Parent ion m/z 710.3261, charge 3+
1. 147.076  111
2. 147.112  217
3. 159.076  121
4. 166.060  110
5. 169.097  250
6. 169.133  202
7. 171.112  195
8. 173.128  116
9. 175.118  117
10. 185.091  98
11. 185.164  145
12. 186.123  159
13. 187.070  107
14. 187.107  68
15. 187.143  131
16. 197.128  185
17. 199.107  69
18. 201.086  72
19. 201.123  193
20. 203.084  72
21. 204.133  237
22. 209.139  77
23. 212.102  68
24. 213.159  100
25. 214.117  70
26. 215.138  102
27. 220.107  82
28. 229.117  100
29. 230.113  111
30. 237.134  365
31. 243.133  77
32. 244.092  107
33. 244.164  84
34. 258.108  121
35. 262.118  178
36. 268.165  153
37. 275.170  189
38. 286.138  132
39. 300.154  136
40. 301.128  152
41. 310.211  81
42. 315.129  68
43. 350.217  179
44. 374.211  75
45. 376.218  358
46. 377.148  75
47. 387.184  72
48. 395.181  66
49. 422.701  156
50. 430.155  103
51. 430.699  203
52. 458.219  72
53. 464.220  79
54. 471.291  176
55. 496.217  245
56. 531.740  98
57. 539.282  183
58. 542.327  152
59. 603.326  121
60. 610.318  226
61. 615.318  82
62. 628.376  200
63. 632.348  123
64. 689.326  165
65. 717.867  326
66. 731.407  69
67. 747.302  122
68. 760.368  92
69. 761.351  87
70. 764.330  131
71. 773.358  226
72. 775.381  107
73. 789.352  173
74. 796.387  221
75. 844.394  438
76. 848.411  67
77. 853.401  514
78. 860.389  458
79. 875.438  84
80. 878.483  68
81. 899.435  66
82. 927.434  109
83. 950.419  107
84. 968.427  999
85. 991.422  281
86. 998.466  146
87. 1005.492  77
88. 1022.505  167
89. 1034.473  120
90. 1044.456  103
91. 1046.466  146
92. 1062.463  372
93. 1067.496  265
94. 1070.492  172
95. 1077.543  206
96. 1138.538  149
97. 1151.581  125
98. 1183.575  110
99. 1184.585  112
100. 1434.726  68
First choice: IM[Oxidation]RGEADAMAVDGGEAYTAGK
Confidence: 70%
Lower-ranked matches: IMRGEADAM[Oxidation]AVDGGEAYTAGK (30%)
Explained peaks (top candidate): 147.112 is y1, 186.123 is y2-18, 187.107 is y2-17, 197.128 is b2-64, 204.133 is y2, 212.102 is internal-TAG-18, 229.117 is b4-17(2+), 230.113 is internal-TAG, 244.092 is internal-GGE, 258.108 is internal-GEA, 275.170 is y3, 286.138 is internal-AVD, 315.129 is internal-GGEA, 376.218 is y4, 395.181 is b7(2+), 430.699 is b8(2+), 496.217 is b9(2+), 531.740 is b10(2+), 539.282 is y5, 610.318 is y6, 789.352 is b7, 796.387 is y8, 853.401 is y9, 860.389 is b8, 927.434 is b9-64, 950.419 is y10-18, 968.427 is y10, 991.422 is b9, 998.466 is b10-64, 1034.473 is a10, 1044.456 is b10-18, 1062.463 is b10, 1067.496 is y11, 1138.538 is y12

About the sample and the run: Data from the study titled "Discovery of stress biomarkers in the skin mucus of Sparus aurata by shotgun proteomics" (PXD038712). Biological source: Sparus aurata. Sample details: material: skin mucus; treatment: hypoxia. The peptides result from digestion with trypsin. MS instrument: Q Exactive.